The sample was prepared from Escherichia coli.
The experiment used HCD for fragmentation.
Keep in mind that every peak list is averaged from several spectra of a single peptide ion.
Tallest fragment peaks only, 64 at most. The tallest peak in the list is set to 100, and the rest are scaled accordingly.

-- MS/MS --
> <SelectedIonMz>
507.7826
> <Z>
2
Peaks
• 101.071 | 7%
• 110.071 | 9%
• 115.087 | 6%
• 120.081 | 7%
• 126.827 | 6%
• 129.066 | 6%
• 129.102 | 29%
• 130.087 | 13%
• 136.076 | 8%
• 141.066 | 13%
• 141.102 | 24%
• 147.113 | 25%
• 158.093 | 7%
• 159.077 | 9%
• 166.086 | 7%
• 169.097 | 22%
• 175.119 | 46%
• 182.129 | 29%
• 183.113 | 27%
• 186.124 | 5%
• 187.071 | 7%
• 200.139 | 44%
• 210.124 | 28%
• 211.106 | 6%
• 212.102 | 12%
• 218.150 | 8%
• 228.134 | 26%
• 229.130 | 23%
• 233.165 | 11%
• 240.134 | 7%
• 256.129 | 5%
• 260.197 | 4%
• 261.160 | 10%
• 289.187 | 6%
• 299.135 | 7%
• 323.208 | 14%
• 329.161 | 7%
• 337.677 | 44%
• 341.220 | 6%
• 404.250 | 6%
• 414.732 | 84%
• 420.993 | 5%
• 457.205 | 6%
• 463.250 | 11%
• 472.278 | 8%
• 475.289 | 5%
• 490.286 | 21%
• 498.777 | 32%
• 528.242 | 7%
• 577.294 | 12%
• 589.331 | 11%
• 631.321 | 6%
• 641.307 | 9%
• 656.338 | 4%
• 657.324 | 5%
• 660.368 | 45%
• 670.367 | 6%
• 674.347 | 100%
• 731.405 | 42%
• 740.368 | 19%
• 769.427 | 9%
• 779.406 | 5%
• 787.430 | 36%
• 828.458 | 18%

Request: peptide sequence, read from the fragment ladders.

The precursor at m/z 507.7826 with charge 2+ has a neutral mass of 1013.551 Da.

The y series goes from the C-terminus, and its starting value is water plus a proton (19.018):
y1 147.113: +128.095 = K
y2 218.150: +71.037 = A
y3 289.187: +71.037 = A
y5 463.250: +174.063 = a gap that could be A + C, or S + S
y6 577.294: +114.044 = N
y7 674.347: +97.053 = P
y8 787.430: +113.083 = L/I
From the final y ion to the full peptide (MH+): 227.13 = a gap that could be A + R, or L/I + N, or Q + V

Series: b; read from: N-terminus; start: a proton (1.007):
b2 228.134: +227.127 = a gap that could be A + R, or L/I + N, or Q + V
b3 341.220: +113.086 = L/I

Combined: [227.127 Da]LPN[174.063 Da]AAK. These steps give only the mass of each gap. Leu and Ile weigh the same, so both are written L.

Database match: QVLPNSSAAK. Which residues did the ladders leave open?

Gap 227.127 -> QV (227.127)
Gap 174.063 -> SS (174.064)
Whole peptide: calculated 1013.551 Da, measured 1013.551.

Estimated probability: 99%
Peaks accounted for: y7 = 674.347 | y7 2+ = 337.677 | a2 = 200.139 | y8 = 787.430 | p-H2O 2+ = 498.777 | y1-H2O = 129.102 | b2-H2O = 210.124 | b2 = 228.134 | y1 = 147.113 | b3-H2O = 323.208 | internal SA-H2O = 141.066 | y1-NH3 = 130.087 | y6 = 577.294 | internal PN = 212.102 | y5 = 463.250 | y8-H2O = 769.427 | internal SA = 159.077 | y2 = 218.150 | y7-NH3 2+ = 329.161 | a1 = 101.071 | internal PNSSAA = 528.242 | internal PNS = 299.135 | b2-NH3 = 211.106 | y3 = 289.187 | internal PNSSA = 457.205 | b3 = 341.220 | y7-NH3 = 657.324 | b8-H2O = 779.406 | y7-H2O = 656.338